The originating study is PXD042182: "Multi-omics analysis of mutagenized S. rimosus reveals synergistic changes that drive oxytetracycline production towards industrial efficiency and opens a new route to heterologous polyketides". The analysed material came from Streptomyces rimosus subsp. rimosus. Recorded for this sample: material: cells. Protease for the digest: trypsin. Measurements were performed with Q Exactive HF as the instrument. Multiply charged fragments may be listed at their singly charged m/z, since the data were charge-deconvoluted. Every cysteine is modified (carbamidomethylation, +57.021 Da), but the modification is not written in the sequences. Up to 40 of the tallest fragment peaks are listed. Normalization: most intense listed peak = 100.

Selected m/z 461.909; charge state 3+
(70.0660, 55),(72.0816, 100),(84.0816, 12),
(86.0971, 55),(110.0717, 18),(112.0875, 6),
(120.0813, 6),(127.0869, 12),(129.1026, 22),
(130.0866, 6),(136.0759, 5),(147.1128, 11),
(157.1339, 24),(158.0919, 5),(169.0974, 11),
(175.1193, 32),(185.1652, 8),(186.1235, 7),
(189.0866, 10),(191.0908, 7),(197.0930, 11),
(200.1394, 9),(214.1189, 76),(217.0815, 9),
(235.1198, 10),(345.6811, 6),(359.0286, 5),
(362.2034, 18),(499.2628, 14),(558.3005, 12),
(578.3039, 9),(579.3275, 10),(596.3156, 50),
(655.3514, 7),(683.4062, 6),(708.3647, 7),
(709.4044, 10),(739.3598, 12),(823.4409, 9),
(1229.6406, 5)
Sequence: GPYRPGTPSQAPR
Conf.: 90%
PTMs: none
Monoisotopic mass: 1382.7055 Da
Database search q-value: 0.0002
Neutral mass: 1382.705 Da
Residues the ladder does not order: G1-P2, Y3-T7, S9-P12
Identified fragments:
(70.0660, 55) "Imm-P",(72.0816, 100) "n/a",(84.0816, 12) "n/a",
(86.0971, 55) "n/a",(110.0717, 18) "n/a",(112.0875, 6) "Imm-R-NH3",
(120.0813, 6) "n/a",(127.0869, 12) "a2",(129.1026, 22) "n/a",
(130.0866, 6) "n/a",(136.0759, 5) "Imm-Y",(147.1128, 11) "n/a",
(157.1339, 24) "n/a",(158.0919, 5) "y1-NH3",(169.0974, 11) "n/a",
(175.1193, 32) "y1",(185.1652, 8) "n/a",(186.1235, 7) "n/a",
(189.0866, 10) "n/a",(191.0908, 7) "n/a",(197.0930, 11) "n/a",
(200.1394, 9) "n/a",(214.1189, 76) "n/a",(217.0815, 9) "n/a",
(235.1198, 10) "n/a",(345.6811, 6) "n/a",(359.0286, 5) "n/a",
(362.2034, 18) "n/a",(499.2628, 14) "n/a",(558.3005, 12) "y5",
(578.3039, 9) "n/a",(579.3275, 10) "n/a",(596.3156, 50) "n/a",
(655.3514, 7) "y6",(683.4062, 6) "n/a",(708.3647, 7) "n/a",
(709.4044, 10) "n/a",(739.3598, 12) "y7-NH3",(823.4409, 9) "n/a",
(1229.6406, 5) "y11"